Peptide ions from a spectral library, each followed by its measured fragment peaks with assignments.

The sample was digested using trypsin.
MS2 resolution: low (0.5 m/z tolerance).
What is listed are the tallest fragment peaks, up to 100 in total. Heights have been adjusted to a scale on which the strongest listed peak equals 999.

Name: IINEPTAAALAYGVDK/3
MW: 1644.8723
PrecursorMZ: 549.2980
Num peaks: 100
199.22 41 a2
227.20 33 b2
262.20 60 y2
327.04 22
361.30 78 y3
383.24 81 y7++
383.95 25
400.29 29 y4-H2O
405.86 198 b8++
418.38 311 y4
419.30 64 y4 isotope
432.23 37
432.86 34
441.26 285 b9++
441.96 119
448.73 32
454.32 36 y9++
455.13 21
470.35 60 b4
476.36 21
488.60 44
489.60 54
490.40 23
491.29 24
492.44 34
493.59 30
497.91 739 b10++
505.37 25
507.09 25
511.06 34
514.30 25
516.54 24
524.59 50
526.48 26
527.80 27
529.27 43
531.41 99 y11-H2O++
532.38 51
533.42 999 b11++
534.40 51
537.27 52
537.96 61
539.86 223
540.88 42
542.21 46
580.25 21
581.30 790 y5
582.33 195 y5 isotope
588.78 31
589.46 26
596.34 24
605.71 23
614.81 170 b12++
615.44 90
620.80 45
624.09 31
625.68 31
638.38 59
643.35 106 b13++
644.02 59
649.00 33
652.35 689 y6
653.36 181
654.12 31
655.40 22
656.66 25
663.25 24
664.16 25
668.48 35 b6
670.60 30
687.82 21
688.44 23
693.19 139 b14++
694.28 21
710.28 180 y14++
710.97 96
730.80 28
739.48 59 b7
740.40 22 b7 isotope
747.56 30
751.38 21
765.46 297 y7
766.44 66 y7 isotope
767.51 21
768.40 26
799.56 22
810.51 131 b8
836.49 98 y8
837.58 34 y8 isotope
839.58 32
862.51 32
864.49 32
881.45 360 b9
882.51 166 b9 isotope
907.47 22 y9
952.61 23
994.63 66 b10
995.66 32 b10 isotope
1065.56 61 b11
1066.62 30 b11 isotope
How sure: confident